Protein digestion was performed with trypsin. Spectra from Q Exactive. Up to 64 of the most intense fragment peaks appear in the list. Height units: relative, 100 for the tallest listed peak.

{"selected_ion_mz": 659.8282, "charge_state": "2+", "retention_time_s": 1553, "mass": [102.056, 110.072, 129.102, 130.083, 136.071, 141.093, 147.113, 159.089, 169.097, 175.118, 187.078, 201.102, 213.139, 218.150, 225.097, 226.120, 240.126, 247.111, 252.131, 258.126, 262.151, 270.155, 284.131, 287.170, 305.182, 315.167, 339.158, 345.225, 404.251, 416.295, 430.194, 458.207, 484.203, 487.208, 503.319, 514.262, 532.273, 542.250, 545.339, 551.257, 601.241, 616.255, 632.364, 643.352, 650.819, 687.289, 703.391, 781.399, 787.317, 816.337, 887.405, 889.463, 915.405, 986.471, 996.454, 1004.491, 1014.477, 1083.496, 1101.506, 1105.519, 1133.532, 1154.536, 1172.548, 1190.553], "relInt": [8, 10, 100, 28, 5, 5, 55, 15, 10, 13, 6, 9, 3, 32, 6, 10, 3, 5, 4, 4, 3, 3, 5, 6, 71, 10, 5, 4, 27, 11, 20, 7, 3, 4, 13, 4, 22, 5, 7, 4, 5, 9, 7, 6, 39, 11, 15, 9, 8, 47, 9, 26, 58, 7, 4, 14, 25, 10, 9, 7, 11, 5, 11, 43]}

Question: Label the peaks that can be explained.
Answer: 102.056 (E immonium), 129.102 (y1-H2O), 147.113 (y1), 169.097 (b2-NH3), 218.150 (y2), 287.170 (a3), 305.182 (y3), 315.167 (b3), 404.251 (y4), 430.194 (b4), 458.207 (b9 2+), 503.319 (y5), 542.250 (b11-H2O 2+), 551.257 (b11 2+), 616.255 (b6), 632.364 (y6), 650.819 (parent-H2O 2+), 687.289 (b7), 816.337 (b8), 887.405 (a9), 889.463 (y9), 915.405 (b9), 986.471 (y10-H2O), 1004.491 (y10), 1014.477 (b10), 1083.496 (b11-H2O), 1101.506 (b11), 1133.532 (y11), 1154.536 (b12-H2O), 1172.548 (b12), 1190.553 (y12)

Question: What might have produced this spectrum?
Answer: KGEDGEAEVVSAK - firm, 99%